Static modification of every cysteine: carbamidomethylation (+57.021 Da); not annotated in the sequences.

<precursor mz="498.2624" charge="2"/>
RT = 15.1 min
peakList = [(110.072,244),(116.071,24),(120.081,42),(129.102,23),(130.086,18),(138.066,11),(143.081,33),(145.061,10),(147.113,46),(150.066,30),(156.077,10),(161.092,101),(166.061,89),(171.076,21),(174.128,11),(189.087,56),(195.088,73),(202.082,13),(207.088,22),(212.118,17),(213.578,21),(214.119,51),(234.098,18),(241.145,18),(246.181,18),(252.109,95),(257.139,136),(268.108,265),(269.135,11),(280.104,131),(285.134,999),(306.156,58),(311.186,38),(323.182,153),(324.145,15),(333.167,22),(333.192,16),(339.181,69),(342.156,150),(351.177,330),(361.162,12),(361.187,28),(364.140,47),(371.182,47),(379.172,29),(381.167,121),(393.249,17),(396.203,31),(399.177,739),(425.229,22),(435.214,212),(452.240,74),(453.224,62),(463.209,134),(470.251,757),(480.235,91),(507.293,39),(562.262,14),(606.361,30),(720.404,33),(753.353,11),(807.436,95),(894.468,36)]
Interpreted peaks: y1 +K at 147.113, y2 +V at 246.181, y3 +F at 393.249, y4 +N at 507.293, y5 +V at 606.361, y6 +N at 720.404, y7 +S at 807.436, y8 +S at 894.468, b2 +TS at 189.087, y1-H2O at 129.102, y1-NH3 at 130.086, b2-H2O at 171.076, a2 at 161.092, immonium F at 120.081
Possible sequences: {"TSSNVNFVK": "90%"}
PTMs: none
Error: +1.9 ppm
Share of listed intensity explained: 9%
Observed mass: 994.510 Da
Order taken from the database: none

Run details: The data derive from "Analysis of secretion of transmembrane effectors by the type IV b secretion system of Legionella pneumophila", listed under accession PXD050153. Biological source: Legionella pneumophila. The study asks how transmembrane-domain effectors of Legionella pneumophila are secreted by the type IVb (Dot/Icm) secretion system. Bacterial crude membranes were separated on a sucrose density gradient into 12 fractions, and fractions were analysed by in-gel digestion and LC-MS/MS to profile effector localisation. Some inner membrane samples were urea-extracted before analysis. Digested with trypsin. Mass spectrometer: Q Exactive. Fragmentation method: HCD.